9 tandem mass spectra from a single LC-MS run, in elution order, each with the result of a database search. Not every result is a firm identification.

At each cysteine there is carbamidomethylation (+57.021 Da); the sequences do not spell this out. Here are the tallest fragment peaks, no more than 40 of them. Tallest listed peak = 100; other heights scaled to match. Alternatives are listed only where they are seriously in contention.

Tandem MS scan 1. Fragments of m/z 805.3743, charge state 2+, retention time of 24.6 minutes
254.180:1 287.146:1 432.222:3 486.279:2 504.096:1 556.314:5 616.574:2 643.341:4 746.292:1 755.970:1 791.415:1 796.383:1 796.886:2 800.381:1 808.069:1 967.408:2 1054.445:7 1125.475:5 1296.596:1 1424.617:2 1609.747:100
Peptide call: GKEGIASFSEGDEQR
Chance of being right: 0.90
Mods: none
Elemental formula: C66H104N20O27
Precursor error: -2.4 ppm
Residues whose order the peaks leave open: G1-K2, E3-I5, F8-D12, E13-R15
Matched peaks: {"432.222": "y3", "967.408": "y8", "1054.445": "y9", "1125.475": "y10", "1424.617": "y13", "556.314": "b6", "643.341": "b7", "796.383": "prec-H2O^2+", "1609.747": "prec", "796.886": "prec-H2O^2+ isotope"}

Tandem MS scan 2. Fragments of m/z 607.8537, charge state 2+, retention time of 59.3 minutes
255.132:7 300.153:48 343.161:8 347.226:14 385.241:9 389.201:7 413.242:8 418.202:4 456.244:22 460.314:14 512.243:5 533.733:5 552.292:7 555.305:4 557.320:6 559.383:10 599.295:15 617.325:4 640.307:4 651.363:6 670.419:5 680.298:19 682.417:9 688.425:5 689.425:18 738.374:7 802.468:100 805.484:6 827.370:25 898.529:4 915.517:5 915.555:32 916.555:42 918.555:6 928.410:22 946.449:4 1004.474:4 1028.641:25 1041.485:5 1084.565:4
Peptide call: GEILNEVIVTK
Chance of being right: 0.99
Mods: none
Elemental formula: C54H95N13O18
Precursor error: +0.9 ppm
From protein: Iron complex outermembrane recepter protein (SAMN05444388_10520, A0A1M5NI94)
Residues whose order the peaks leave open: G1-E2, V9-K11
Matched peaks: {"347.226": "y3", "460.314": "y4", "559.383": "y5", "688.425": "y6", "802.468": "y7", "915.555": "y8", "1028.641": "y9", "300.153": "b3", "413.242": "b4", "670.419": "y6-H2O", "898.529": "y8-NH3", "738.374": "b7-NH3", "343.161": "internal NEV", "456.244": "internal LNEV"}

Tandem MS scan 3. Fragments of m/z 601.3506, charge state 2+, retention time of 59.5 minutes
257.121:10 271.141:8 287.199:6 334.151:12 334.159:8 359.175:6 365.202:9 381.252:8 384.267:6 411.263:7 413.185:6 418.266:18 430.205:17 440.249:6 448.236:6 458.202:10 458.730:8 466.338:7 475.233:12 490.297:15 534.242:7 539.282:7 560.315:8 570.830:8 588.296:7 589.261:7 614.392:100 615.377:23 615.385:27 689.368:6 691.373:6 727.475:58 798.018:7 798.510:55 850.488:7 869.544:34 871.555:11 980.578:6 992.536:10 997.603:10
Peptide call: VFGNGLLEKPK
Chance of being right: 0.60
Runners-up: other (0.40)
Matched peaks: {"614.392": "y5", "727.475": "y6", "475.233": "b5", "458.202": "b5-NH3"}

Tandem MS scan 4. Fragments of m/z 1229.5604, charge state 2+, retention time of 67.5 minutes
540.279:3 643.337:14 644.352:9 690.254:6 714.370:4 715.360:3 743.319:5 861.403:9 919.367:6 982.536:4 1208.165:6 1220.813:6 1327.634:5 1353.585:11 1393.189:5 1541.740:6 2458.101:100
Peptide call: DSDGDSLLDNVDACPAVAGPVENK
Chance of being right: 0.60
Runners-up: other (0.40)
Matched peaks: {"643.337": "y6", "714.370": "y7", "1327.634": "y13", "690.254": "b7", "2458.101": "prec"}

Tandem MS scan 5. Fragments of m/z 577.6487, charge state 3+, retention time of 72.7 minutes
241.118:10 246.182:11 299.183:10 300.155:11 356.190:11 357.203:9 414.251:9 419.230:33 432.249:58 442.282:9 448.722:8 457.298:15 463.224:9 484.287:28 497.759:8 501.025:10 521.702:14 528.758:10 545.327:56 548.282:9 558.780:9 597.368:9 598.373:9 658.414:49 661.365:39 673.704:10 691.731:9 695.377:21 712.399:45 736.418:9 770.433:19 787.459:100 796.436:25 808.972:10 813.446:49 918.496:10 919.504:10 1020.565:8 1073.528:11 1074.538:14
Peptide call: KAANVIDTMELIGEVK
Chance of being right: 0.99
Mods: none
Elemental formula: C75H131N19O25S
Precursor error: -2.4 ppm
Residues whose order the peaks leave open: K1-V5, G13-E14, V15-K16
Matched peaks: {"246.182": "y2", "432.249": "y4", "545.327": "y5", "658.414": "y6", "787.459": "y7", "918.496": "y8", "484.287": "b5", "597.368": "b6", "712.399": "b7", "813.446": "b8", "1073.528": "b10", "770.433": "y7-NH3", "558.780": "y10-H2O^2+", "695.377": "b7-NH3", "528.758": "b10-NH3^2+", "300.155": "internal IGE", "356.190": "internal AANV", "919.504": "y8 isotope", "1074.538": "b10 isotope"}

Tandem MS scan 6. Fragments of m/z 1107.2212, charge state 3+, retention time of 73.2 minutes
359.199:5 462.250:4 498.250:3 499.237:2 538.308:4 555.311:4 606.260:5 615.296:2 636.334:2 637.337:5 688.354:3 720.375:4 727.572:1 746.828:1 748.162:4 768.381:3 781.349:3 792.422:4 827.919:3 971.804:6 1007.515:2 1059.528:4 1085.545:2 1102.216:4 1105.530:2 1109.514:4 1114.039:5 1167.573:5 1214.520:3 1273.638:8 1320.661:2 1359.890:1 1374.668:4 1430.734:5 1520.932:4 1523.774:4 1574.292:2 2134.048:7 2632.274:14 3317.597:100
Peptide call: ATSVTIDPSNVTPEQLAQFNQAQSGVSSSLSR
Chance of being right: 0.90
Mods: none
Elemental formula: C139H227N41O53
Precursor error: +2.7 ppm
From protein: LemA protein (SAMN05444388_113102, A0A1M6S338)
Residues whose order the peaks leave open: A1-T2, S3-V4, I6-D7, P8-N10, P13-F19, N20-A22, Q23-S24, G25-V26, S27-R32
Matched peaks: {"636.334": "y6", "792.422": "y8", "1007.515": "y10", "1320.661": "y13", "2134.048": "y20", "1167.573": "y22^2+", "2632.274": "y25", "1430.734": "y27^2+", "1574.292": "y30^2+", "359.199": "b4", "688.354": "b7", "1085.545": "b11", "555.311": "b6-H2O"}

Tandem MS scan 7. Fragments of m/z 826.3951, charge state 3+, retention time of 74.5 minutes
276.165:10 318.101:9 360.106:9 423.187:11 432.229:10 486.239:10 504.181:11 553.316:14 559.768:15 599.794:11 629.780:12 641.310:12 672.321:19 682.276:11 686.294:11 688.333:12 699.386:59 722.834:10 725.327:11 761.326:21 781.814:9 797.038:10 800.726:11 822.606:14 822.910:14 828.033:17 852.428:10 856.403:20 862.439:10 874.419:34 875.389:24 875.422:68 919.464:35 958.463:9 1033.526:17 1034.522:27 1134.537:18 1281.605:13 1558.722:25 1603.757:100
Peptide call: IKEDDSSVPYFYNGYFYITR
Chance of being right: 0.90
Mods: none
Elemental formula: C117H161N25O35
Precursor error: +1.9 ppm
Residues whose order the peaks leave open: I1-V8, F16-I18, T19-R20
Matched peaks: {"276.165": "y2", "699.386": "y5", "862.439": "y6", "919.464": "y7", "1033.526": "y8", "672.321": "y10^2+", "1603.757": "y12", "874.419": "b8", "486.239": "b9^2+", "1134.537": "b10", "1281.605": "b11", "641.310": "b11^2+", "722.834": "b12^2+", "1558.722": "b13", "856.403": "b8-H2O", "360.106": "internal EDD"}

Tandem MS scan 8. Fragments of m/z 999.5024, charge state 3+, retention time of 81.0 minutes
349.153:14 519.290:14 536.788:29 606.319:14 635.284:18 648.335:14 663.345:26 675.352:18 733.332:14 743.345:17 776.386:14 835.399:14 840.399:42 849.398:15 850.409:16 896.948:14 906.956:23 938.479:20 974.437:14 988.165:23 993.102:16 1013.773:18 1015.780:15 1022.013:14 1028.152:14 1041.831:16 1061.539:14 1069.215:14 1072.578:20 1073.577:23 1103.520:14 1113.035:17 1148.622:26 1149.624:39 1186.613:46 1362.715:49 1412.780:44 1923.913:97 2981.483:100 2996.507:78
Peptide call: KIAEGDFSNFGDTTTLLNPEVVEQIMK
Chance of being right: 0.60
Runners-up: other (0.40)
Matched peaks: {"519.290": "y4", "648.335": "y5", "1072.578": "y9", "536.788": "y9^2+", "1186.613": "y10", "1412.780": "y12", "849.398": "b16^2+", "906.956": "y16-H2O^2+", "733.332": "b14-H2O^2+", "840.399": "b16-H2O^2+", "896.948": "b17-H2O^2+", "2996.507": "prec", "349.153": "internal FSN", "1073.577": "y9 isotope"}

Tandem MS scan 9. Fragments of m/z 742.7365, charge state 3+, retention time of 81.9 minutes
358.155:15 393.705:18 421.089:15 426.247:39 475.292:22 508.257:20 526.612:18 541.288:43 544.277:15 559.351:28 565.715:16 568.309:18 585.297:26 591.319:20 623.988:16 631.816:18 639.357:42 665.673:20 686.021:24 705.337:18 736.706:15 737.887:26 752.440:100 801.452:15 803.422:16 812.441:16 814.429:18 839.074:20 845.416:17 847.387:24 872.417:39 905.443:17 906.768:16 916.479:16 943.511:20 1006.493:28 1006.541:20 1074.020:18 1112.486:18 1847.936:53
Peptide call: ITQFLPLESMSNLIVNPGPR
Chance of being right: 0.90
Mods: none
Elemental formula: C100H164N26O29S
Precursor error: -0.1 ppm
From protein: ABC-2 family transporter protein (SAMN05444388_102509, A0A1M5JGA5)
Residues whose order the peaks leave open: I1-T2, Q3-L5, P6-L13, V15-N16, P17-R20
Matched peaks: {"426.247": "y4", "639.357": "y6", "752.440": "y7", "812.441": "y15^2+", "1006.541": "y18^2+", "803.422": "y15-H2O^2+"}

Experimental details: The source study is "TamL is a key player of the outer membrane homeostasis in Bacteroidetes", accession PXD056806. The origin of the sample is Flavobacterium johnsoniae. Recorded for this sample: medium: CYE medium. Digestion protease: trypsin. Acquisition was done on timsTOF Pro.